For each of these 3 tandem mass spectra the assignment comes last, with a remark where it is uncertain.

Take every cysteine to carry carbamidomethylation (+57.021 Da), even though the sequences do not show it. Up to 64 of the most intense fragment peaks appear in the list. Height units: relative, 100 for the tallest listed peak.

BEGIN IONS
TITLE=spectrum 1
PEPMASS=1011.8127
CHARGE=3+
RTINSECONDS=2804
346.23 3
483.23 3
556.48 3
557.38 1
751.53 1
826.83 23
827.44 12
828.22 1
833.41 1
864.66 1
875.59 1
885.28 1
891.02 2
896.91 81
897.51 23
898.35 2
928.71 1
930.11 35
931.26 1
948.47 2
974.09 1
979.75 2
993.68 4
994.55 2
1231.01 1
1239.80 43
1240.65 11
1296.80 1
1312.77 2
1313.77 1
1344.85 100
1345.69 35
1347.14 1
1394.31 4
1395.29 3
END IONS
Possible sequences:
1) VFVPLPGSTVM(+15.99)LCDYKFDDESAEEIR, probability 90%
Calculated monoisotopic mass: 3032.4147 Da; Error: +0.5 ppm
Peak labels: 346.23 b3+; 556.48 b5+; 557.38 b5+ isotope; 826.83 y21+++; 833.41 y7+; 896.91 y23+++; 930.11 y24+++; 948.47 y8+; 1239.80 y21++; 1344.85 y23++; 1394.31 y24++

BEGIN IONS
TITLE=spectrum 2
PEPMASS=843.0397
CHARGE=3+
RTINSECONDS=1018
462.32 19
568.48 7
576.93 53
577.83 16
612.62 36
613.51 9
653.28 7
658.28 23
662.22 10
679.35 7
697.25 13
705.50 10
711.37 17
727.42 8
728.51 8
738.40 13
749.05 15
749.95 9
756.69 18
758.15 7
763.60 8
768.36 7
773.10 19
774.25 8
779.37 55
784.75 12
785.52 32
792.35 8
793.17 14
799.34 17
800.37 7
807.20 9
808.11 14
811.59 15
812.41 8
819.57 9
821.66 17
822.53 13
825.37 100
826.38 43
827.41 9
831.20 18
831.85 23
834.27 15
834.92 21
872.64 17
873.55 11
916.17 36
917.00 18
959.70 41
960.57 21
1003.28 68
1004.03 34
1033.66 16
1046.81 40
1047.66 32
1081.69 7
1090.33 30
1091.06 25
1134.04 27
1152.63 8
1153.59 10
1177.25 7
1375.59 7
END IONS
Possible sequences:
1) SSSSSSSSSCSSSVAPSQHLQPM(+15.99)AK, probability 99%
Calculated monoisotopic mass: 2526.0962 Da; Error: +0.4 ppm
Peak labels: 462.32 y4+; 576.93 y10++; 612.62 y11++; 662.22 y12++; 697.25 b8+; 705.50 y13++; 749.05 y14++; 792.35 y15++; 872.64 y16++; 916.17 y17++; 959.70 y18++; 1003.28 y19++; 1033.66 b21++; 1046.81 y20++; 1090.33 y21++; 1152.63 y10+; 1177.25 y23++; 1375.59 b15+

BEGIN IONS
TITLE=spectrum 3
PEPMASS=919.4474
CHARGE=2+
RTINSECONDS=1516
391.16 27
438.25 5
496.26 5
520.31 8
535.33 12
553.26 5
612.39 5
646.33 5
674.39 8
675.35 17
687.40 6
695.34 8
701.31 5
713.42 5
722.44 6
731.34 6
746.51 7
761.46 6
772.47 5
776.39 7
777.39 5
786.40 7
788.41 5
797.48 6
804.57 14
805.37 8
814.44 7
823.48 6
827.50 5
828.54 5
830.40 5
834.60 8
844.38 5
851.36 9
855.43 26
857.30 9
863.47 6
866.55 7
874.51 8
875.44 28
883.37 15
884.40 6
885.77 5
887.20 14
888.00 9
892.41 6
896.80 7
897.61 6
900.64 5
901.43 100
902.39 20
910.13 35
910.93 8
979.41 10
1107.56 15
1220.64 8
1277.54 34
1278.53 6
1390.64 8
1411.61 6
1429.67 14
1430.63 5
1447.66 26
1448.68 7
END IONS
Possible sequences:
1) SSGAGGGSGSGGSGSGGLIGLMK, probability 70%
Peak labels: 391.16 y3+; 674.39 y6+; 687.40 b10-H2O+; 713.42 y7-H2O+; 788.41 y8+; 875.44 y9+; 910.13 precursor-H2O++; 1107.56 b16+; 1220.64 y14+; 1277.54 b18+ or y15+; 1390.64 b19+; 1429.67 b20-H2O+; 1430.63 b20-H2O+ isotope; 1447.66 b20+; 1448.68 b20+ isotope

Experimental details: The spectra come from Orbitrap Fusion ETD, and fragmentation was by CID. Fragments were measured at unit resolution, so match them within 0.5 m/z. The peptides are synthetic standards.